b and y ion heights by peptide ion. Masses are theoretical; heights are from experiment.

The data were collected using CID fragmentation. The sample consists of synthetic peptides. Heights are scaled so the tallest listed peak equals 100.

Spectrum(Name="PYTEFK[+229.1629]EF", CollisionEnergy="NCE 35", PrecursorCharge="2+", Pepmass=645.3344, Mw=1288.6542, msms=[(261.123, 22, "b2"), (295.129, 1, "y2"), (362.171, 17, "b3"), (400.231, 5, "y4++"), (464.753, 2, "y5++"), (491.214, 24, "b4"), (498.274, 53, "b6++"), (515.276, 11, "y6++"), (562.795, 100, "b7++"), (596.808, 11, "y7++"), (638.282, 8, "b5"), (652.387, 39, "y3"), (799.455, 52, "y4"), (928.498, 35, "y5"), (995.540, 9, "b6"), (1029.545, 74, "y6"), (1124.583, 1, "b7"), (1192.609, 7, "y7")])

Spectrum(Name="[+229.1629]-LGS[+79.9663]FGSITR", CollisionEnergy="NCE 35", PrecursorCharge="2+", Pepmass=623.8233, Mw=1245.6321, msms=[(276.167, 9, "y2"), (343.254, 11, "b1"), (389.251, 7, "y3"), (400.276, 7, "b2"), (452.700, 1, "y8++"), (476.283, 11, "y4"), (533.304, 21, "y5"), (567.274, 8, "b3"), (680.373, 100, "y6"), (714.343, 2, "b4"), (771.364, 6, "b5"), (847.371, 3, "y7"), (858.396, 1, "b6"), (904.392, 4, "y8"), (971.480, 2, "b7"), (1072.528, 3, "b8")])

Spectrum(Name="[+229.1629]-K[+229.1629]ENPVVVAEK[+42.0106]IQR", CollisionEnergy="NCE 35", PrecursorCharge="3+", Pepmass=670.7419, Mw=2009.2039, msms=[(294.218, 5, "b1++"), (303.178, 3, "y2"), (358.739, 38, "b2++"), (393.727, 4, "y6++"), (416.262, 56, "y3"), (443.261, 2, "y7++"), (464.287, 53, "b4++"), (513.821, 100, "b5++"), (563.355, 83, "b6++"), (586.367, 23, "y4"), (587.428, 11, "b1"), (590.856, 3, "y10++"), (612.889, 69, "b7++"), (648.408, 17, "b8++"), (712.929, 25, "b9++"), (715.410, 21, "y5"), (716.471, 12, "b2"), (786.447, 45, "y6"), (797.982, 16, "b10++"), (830.514, 13, "b3"), (854.524, 7, "b11++"), (885.515, 55, "y7"), (918.553, 21, "b12++"), (927.566, 88, "b4"), (984.584, 62, "y8"), (1026.635, 4, "b5"), (1083.652, 5, "y9"), (1125.703, 4, "b6"), (1180.705, 24, "y10"), (1224.772, 2, "b7"), (1294.748, 5, "y11"), (1295.809, 5, "b8"), (1423.790, 1, "y12"), (1424.851, 2, "b9")])

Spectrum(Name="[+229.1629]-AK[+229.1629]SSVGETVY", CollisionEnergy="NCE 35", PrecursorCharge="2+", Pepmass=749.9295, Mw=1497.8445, msms=[(466.302, 8, "b5++"), (494.813, 6, "b6++"), (559.335, 43, "b7++"), (609.858, 100, "b8++"), (659.393, 57, "b9++"), (832.529, 2, "b4"), (931.598, 4, "b5"), (988.619, 2, "b6"), (1117.662, 5, "b7"), (1198.652, 1, "y9"), (1218.709, 2, "b8")])